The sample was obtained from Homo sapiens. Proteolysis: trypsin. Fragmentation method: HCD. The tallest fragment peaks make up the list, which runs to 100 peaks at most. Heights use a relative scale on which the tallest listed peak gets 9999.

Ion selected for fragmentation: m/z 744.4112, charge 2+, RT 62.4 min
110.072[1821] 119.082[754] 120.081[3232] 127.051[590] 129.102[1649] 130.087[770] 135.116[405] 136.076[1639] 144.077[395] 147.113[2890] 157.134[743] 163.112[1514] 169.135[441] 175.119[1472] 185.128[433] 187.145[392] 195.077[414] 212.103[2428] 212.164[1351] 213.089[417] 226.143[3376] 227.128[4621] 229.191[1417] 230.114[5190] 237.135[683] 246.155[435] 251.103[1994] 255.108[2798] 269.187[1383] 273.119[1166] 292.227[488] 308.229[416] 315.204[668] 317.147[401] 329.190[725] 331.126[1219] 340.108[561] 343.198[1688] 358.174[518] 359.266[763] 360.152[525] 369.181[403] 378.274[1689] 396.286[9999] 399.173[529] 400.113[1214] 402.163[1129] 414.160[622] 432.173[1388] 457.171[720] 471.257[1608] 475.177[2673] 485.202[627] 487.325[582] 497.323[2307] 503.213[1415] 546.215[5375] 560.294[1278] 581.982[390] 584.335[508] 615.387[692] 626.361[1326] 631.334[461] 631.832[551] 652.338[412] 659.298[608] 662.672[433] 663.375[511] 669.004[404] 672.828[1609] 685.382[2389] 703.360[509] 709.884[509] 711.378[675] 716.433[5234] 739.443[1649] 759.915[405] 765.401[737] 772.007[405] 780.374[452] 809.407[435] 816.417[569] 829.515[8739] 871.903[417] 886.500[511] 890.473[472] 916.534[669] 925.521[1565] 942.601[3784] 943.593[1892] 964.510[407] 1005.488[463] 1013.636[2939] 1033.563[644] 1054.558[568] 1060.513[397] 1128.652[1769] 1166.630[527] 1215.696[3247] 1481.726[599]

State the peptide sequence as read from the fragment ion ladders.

Charge 2+ and m/z 744.4112 put the neutral mass of the precursor at 1486.808 Da.

In the y series, reading runs from the C-terminus and begins at water plus a proton (19.018):
y1 147.113: +128.095 = K
y3 359.266: +212.153 = perhaps L/I + V (order unknown)
y4 487.325: +128.059 = Q
y5 615.387: +128.062 = Q
y6 716.433: +101.046 = T
y7 829.515: +113.082 = L/I
y8 942.601: +113.086 = L/I
y9 1013.636: +71.035 = A
y10 1128.652: +115.016 = D
y11 1215.696: +87.044 = S
Intact peptide (MH+) less the final y ion: 272.12 = an unread stretch

b series | from N-terminus | start H+ (1.007):
b? 273.119: +272.112 = an unread stretch
b? 360.152: +87.033 = S
b? 475.177: +115.025 = D
b? 546.215: +71.038 = A
b? 659.298: +113.083 = L/I

From these steps alone: [272.112 Da]SDALLTQQ[212.153 Da]K. L is written for L/I.

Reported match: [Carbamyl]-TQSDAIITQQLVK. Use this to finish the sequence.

Gap 272.112 -> [Carbamyl]-TQ (272.112)
Gap 212.153 -> LV (212.152)
Calculated mass 1486.799 Da; observed 1486.808 Da.

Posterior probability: 0.99
Labelled peaks: 147.11 is y1, 359.27 is y3, 487.33 is y4, 615.39 is y5, 716.43 is y6, 829.52 is y7, 942.60 is y8, 1013.64 is y9, 1128.65 is y10, 1215.70 is y11, 273.12 is b2, 360.15 is b3, 475.18 is b4, 546.22 is b5, 659.30 is b6, 129.10 is y1-18, 130.09 is y1-17, 663.38 is y12-18(2+), 255.11 is b2-18, 457.17 is b4-18, 331.13 is internal-QSD, 343.20 is internal-ITQ, 358.17 is internal-TQQ, 402.16 is internal-QSDA, 471.26 is internal-ITQQ